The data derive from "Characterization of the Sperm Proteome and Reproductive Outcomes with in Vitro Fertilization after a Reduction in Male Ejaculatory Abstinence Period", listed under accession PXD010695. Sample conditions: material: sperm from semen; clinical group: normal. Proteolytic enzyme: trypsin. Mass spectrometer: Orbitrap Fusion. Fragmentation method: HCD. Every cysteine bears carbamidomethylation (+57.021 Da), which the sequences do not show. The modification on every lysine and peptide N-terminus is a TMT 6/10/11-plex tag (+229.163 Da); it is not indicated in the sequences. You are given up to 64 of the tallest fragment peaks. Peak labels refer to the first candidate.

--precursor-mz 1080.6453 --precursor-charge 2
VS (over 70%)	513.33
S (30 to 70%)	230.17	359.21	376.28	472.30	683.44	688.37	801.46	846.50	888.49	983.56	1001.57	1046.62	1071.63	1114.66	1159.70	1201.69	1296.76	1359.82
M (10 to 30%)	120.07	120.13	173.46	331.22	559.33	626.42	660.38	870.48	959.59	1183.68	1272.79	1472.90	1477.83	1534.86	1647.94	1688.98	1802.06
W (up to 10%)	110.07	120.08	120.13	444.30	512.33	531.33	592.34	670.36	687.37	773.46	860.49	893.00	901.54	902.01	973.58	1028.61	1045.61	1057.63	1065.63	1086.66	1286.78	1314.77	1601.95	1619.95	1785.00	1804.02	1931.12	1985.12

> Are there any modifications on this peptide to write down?
No, none.

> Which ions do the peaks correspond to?
376.28	y1 +K
513.33	y2 +H
626.42	y3 +I
683.44	y4 +G
846.50	y5 +Y
959.59	y6 +L
1046.62	y7 +S
1159.70	y8 +L
1272.79	y9 +L
1359.82	y10 +S
1472.90	y11 +L
1601.95	y12 +E
1688.98	y13 +S
1802.06	y14 +L
901.54	y14^2+
359.21	b1 +E
472.30	b2 +L
559.33	b3 +S
688.37	b4 +E
801.46	b5 +L
888.49	b6 +S
1001.57	b7 +L
1114.66	b8 +L
1201.69	b9 +S
1314.77	b10 +L
1477.83	b11 +Y
1534.86	b12 +G
1647.94	b13 +I
1785.00	b14 +H
893.00	b14^2+
1028.61	y7-H2O
670.36	b4-H2O
870.48	b6-H2O
983.56	b7-H2O
1183.68	b9-H2O
1296.76	b10-H2O
331.22	a1
444.30	a2
531.33	a3
660.38	a4
773.46	a5
860.49	a6
973.58	a7
1086.66	a8
1286.78	a10
1619.95	a13
1071.63	p-H2O^2+
110.07	H immonium
230.17	whole tag

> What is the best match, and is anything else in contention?
ELSELSLLSLYGIHK 90%

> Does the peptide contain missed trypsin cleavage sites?
Zero.

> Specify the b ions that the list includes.
b1, b2, b3, b4, b5, b6, b7, b8, b9, b10, b11, b12, b13 and b14.

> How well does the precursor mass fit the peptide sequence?
The theoretical m/z is 1080.6377, which gives an error of +7.1 ppm.